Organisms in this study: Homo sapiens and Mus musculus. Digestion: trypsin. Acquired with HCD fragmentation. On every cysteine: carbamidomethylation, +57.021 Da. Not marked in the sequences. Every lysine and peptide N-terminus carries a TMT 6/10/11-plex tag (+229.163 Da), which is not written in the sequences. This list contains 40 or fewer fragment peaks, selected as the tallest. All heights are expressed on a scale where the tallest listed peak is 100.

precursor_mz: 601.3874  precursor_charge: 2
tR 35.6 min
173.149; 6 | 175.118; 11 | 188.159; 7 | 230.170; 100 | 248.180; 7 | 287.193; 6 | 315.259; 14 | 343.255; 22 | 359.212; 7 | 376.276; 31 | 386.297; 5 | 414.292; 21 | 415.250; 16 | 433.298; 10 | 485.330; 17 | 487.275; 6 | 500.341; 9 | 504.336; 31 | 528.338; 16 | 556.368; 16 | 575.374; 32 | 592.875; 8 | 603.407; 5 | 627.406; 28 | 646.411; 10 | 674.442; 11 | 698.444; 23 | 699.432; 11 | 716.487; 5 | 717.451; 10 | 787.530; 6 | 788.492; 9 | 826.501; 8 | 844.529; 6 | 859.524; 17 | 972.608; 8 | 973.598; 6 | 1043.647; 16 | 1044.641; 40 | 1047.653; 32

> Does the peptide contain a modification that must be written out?
No, none.

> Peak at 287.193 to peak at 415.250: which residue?
For a gap of 128.057, the match is glutamine (Q), with residue mass 128.059.

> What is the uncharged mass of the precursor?
Take the m/z, subtract 1.00728, multiply what remains by 2, and you get 1200.760 Da.

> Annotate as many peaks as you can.
ion	m/z
cleaved tag	230.170
b1	287.193
y1	376.276
b2	415.250
y2	433.298
a3	500.341
y3	504.336
b3	528.338
y4	575.374
precursor-NH3++	592.875
b4	627.406
y5	674.442
b5	698.444
y6	787.530
b7	826.501

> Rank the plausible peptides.
GQLVAAGK
Confidence: secure
Could also be: nothing close

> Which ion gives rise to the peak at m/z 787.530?
For m/z 787.530, the assignment is y6: the last 6 residues (LVAAGK), charge 1+.